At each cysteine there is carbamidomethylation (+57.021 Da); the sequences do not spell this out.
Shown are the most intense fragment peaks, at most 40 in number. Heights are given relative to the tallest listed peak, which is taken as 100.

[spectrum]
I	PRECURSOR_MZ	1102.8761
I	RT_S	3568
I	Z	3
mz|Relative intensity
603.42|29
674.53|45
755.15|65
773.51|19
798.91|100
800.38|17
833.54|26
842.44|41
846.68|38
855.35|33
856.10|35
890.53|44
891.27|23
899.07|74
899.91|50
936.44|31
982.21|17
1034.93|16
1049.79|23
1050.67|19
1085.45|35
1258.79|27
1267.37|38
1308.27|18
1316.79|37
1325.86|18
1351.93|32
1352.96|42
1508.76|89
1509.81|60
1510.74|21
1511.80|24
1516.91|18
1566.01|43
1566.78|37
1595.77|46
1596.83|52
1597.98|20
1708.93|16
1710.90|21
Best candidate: AITSAQGEHQ(+0.98)INQM(+15.99)ALSPSGSMLYVASGNAVR selected as M+1 - moderate; alternatively AITSAQ(+0.98)GEHQINQ(+0.98)M(+15.99)ALSPSGSMLYVASGNAVR - very low; alternatively AITSAQGEHQ(+0.98)INQ(+0.98)M(+15.99)ALSPSGSMLYVASGNAVR - very low
Observed mass: 3305.606 Da (M+1 peak)
Explained peaks for the first candidate: 603.42 -> y6, 674.53 -> y7, 773.51 -> y8, 855.35 -> y17^2, 856.10 -> b16^2, 890.53 -> y18^2, 936.44 -> y9, 1049.79 -> y10, 1050.67 -> y10 M+1, 1085.45 -> y21^2, 1267.37 -> b24^2, 1316.79 -> b25^2, 1351.93 -> b26^2, 1508.76 -> y15, 1509.81 -> y15 M+1, 1516.91 -> b30^2, 1566.01 -> b31^2, 1595.77 -> y16, 1596.83 -> y16 M+1, 1708.93 -> y17, 1710.90 -> b16

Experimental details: Sample organism: Mus musculus. The sample: material: brain cortex; time: embryonic day 18. Proteins were digested with trypsin. Instrument: Orbitrap Exploris 480; fragmentation: CID. Fragment masses are of low resolution, good to about 0.5 m/z.